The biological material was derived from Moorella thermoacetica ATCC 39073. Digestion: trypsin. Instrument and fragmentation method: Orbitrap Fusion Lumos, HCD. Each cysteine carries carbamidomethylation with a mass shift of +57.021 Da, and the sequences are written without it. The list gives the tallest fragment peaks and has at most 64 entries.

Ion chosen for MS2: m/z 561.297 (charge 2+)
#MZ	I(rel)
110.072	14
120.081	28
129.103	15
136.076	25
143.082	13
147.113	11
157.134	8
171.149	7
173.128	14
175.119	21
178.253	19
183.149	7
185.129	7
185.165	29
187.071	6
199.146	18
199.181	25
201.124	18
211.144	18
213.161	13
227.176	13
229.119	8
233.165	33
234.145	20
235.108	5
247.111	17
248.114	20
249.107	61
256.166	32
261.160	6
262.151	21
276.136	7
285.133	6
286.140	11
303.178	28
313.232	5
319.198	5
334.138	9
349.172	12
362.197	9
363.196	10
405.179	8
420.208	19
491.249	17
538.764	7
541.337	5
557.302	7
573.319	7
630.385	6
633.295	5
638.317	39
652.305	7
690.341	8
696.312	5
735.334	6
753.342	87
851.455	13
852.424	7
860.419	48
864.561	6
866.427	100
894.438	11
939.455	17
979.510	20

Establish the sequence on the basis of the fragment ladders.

From precursor m/z 561.297 and charge 2+, the neutral mass comes to 1120.579 Da.

y ladder, read from the C-terminal end, beginning with water plus a proton (19.018):
y1 147.113: +128.095 = K
y2 234.145: +87.032 = S
y3 349.172: +115.027 = tentatively D
y4 420.208: +71.036 = A
y5 491.249: +71.041 = A
y6 638.317: +147.068 = F
y7 753.342: +115.025 = D
y8 866.427: +113.085 = L/I
y9 979.510: +113.083 = L/I
Final y -> MH+: 142.08 = tentatively A + A

b fragments, read from the N-terminus, starting with one proton (1.007):
b2 143.082: +142.075 = tentatively A + A
b3 256.166: +113.084 = L/I

Sequence with mass gaps: (142.075 Da)LLDFAA(115.027 Da)SK. Each L may be isoleucine.

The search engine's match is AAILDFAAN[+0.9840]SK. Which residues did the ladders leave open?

142.075 Da is AA, whose residues add up to 142.074.
115.027 Da is N[+0.9840], whose residues add up to 115.027.
Total: 1120.576 Da calculated, 1120.579 Da from the precursor.

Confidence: almost certain, 99%
Peaks accounted for: 866.427 = y8+ | 753.342 = y7+ | 638.317 = y6+ | 256.166 = b3+ | 120.081 = imm(F) | 234.145 = y2+ | 979.510 = y9+ | 420.208 = y4+ | 491.249 = y5+ | 129.103 = y1-H2O+ | 143.082 = b2+ | 349.172 = y3+ | 147.113 = y1+ | 334.138 = internal DFA | 405.179 = internal DFAA | 735.334 = y7-H2O+